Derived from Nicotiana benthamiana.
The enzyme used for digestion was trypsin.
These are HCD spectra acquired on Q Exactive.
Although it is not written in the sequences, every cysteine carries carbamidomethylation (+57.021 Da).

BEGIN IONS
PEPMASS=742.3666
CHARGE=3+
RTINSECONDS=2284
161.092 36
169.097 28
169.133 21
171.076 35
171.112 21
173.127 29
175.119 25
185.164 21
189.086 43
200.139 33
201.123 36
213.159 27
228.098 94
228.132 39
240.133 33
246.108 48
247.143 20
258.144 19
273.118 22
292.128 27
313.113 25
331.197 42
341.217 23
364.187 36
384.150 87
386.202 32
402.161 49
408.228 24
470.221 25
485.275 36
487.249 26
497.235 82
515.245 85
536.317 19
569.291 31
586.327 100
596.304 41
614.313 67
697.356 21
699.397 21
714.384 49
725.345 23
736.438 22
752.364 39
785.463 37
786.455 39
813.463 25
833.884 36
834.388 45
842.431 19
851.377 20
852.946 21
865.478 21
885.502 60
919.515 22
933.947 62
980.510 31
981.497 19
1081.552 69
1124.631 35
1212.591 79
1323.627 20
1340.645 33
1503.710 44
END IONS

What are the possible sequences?
STGISLYYQMTDESLKNFK, 0.99

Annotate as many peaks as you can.
228.098 → b3-H2O
1212.591 → y10
1081.552 → y9
933.947 → y15^2+
246.108 → b3
834.388 → y13^2+ iso1
1503.710 → y12
189.086 → b2
752.364 → y12^2+
364.187 → int SLY
161.092 → a2
833.884 → y13^2+
171.076 → b2-H2O
240.133 → int GIS-H2O
1340.645 → y11
980.510 → y8
408.228 → y3
736.438 → y6
865.478 → y7
1323.627 → y11-NH3
536.317 → y4
258.144 → int GIS
981.497 → y16-H2O^2+

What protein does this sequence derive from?
Elongation factor 2 (LOC104247157, A0A1U7YHJ7, Nicotiana sylvestris), residues 72 to 90 (other genes whose proteins hold it: 3).

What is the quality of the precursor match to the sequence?
The mass error is +2.6 ppm, as the calculated m/z is 742.3647.

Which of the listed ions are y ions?
y3, y4, y6, y7, y8, y9, y10, y11, y12, y13 and y15.

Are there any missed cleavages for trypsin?
1 in total, after K16.